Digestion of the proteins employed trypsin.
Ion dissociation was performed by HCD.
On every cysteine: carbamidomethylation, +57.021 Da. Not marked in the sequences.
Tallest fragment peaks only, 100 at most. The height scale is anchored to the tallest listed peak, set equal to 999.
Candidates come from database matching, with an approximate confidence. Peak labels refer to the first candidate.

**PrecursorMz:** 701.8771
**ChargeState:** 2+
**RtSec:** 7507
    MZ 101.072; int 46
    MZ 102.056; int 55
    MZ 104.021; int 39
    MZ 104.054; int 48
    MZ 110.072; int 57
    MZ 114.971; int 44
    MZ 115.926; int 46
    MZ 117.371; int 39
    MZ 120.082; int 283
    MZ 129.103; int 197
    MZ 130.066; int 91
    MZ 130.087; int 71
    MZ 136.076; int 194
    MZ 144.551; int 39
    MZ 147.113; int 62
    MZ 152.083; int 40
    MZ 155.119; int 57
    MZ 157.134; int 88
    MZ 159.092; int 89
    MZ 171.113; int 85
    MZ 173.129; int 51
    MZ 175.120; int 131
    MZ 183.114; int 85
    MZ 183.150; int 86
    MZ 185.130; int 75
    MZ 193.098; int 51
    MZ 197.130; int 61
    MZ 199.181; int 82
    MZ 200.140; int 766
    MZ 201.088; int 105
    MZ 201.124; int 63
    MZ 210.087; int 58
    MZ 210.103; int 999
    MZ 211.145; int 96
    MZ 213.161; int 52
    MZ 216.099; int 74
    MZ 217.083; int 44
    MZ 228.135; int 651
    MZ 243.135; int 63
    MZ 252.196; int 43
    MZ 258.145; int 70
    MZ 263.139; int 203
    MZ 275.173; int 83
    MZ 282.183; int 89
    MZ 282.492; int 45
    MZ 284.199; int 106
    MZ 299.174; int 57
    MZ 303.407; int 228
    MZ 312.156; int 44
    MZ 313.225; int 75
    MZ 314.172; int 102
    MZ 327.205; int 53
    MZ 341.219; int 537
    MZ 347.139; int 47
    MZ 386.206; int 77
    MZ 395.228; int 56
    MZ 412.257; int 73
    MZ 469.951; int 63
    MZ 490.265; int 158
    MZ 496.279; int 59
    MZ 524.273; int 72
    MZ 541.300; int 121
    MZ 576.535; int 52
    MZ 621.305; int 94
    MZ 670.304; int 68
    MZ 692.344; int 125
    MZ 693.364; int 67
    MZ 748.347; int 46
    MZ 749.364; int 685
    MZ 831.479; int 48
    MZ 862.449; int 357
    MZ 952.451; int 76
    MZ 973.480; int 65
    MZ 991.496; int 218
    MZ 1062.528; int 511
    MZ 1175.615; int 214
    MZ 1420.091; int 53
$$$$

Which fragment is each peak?
147.113 = y1 +K; 275.173 = y2 +Q; 490.265 = y4 +SQ; 621.305 = y5 +M; 692.344 = y6 +A; 749.364 = y7 +G; 862.449 = y8 +I; 991.496 = y9 +E; 1062.528 = y10 +A; 1175.615 = y11 +L; 228.135 = b2 +NL; 341.219 = b3 +L; 412.257 = b4 +A; 541.300 = b5 +E; 129.103 = y1-18; 130.087 = y1-17; 258.145 = y2-17; 386.206 = y3-17; 973.480 = y9-18; 395.228 = b4-17; 524.273 = b5-17; 200.140 = a2; 313.225 = a3; 693.364 = parent-17^2+; 157.134 = internal-LA-28; 171.113 = internal-IG; 185.130 = internal-LA; 201.088 = internal-AE; 216.099 = internal-SQ; 243.135 = internal-EI; 314.172 = internal-LAE; 347.139 = internal-MSQ; 101.072 = imm(Q); 102.056 = imm(E); 104.054 = imm(M)

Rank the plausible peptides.
NLLAEIGAMSQQK - confident